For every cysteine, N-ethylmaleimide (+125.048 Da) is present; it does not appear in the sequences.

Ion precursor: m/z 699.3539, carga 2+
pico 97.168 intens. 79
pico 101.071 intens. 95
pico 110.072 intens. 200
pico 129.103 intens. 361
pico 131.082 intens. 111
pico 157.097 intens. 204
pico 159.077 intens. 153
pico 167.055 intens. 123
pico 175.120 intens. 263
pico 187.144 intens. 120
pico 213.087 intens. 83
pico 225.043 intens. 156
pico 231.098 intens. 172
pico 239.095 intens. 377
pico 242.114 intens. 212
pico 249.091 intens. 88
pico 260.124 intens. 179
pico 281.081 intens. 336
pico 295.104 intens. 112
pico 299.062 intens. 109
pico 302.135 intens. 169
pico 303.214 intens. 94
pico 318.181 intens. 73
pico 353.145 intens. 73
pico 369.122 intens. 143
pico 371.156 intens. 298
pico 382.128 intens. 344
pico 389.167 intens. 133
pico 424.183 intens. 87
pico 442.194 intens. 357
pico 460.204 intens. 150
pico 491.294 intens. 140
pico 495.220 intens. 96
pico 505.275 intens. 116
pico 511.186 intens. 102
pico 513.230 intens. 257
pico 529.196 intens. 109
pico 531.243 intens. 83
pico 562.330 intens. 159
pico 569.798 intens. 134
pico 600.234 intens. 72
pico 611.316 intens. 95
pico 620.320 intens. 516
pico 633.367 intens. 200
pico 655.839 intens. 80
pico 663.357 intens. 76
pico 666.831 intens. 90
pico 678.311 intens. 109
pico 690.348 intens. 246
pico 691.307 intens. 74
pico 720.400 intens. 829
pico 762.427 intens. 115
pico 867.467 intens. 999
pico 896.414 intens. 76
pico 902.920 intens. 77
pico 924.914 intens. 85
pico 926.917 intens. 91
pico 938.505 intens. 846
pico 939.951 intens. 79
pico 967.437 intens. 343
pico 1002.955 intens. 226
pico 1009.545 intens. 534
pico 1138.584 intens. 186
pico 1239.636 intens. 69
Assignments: 175.120 (y1 +R); 303.214 (y2 +K); 491.294 (y4 +ST); 562.330 (y5 +A); 633.367 (y6 +A); 720.400 (y7 +S); 867.467 (y8 +F); 938.505 (y9 +A); 1009.545 (y10 +A); 505.275 (y10++); 1138.584 (y11 +E); 569.798 (y11++); 1239.636 (y12 +T); 620.320 (y12++); 655.839 (y13++ +A); 159.077 (b2 +SA); 260.124 (b3 +T); 389.167 (b4 +E); 460.204 (b5 +A); 531.243 (b6 +A); 678.311 (b7 +F); 611.316 (y12-H2O++); 242.114 (b3-H2O); 371.156 (b4-H2O); 442.194 (b5-H2O); 513.230 (b6-H2O); 131.082 (a2); 690.348 (p-H2O++); 213.087 (int TE-H2O); 231.098 (int TE); 302.135 (int ATE)
Match: SATEAAFSAASTKR
Probability: 99%
Modifications: none; Calculated mass: 1396.6947 Da; Mass error: -1.0 ppm; Matched intensity: 62%; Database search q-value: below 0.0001; Organism: Drosophila melanogaster; Measured neutral mass: 1396.693 Da; Order not shown by the fragments: S11-T12

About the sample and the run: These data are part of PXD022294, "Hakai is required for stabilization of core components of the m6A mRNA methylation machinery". The biological source of the sample is Drosophila melanogaster. Sample details: strain: S2R+; material: cells; genotype: control knockdown (lacZ dsRNA). The enzyme used for digestion was trypsin. Spectra were recorded on Q Exactive Plus using HCD fragmentation.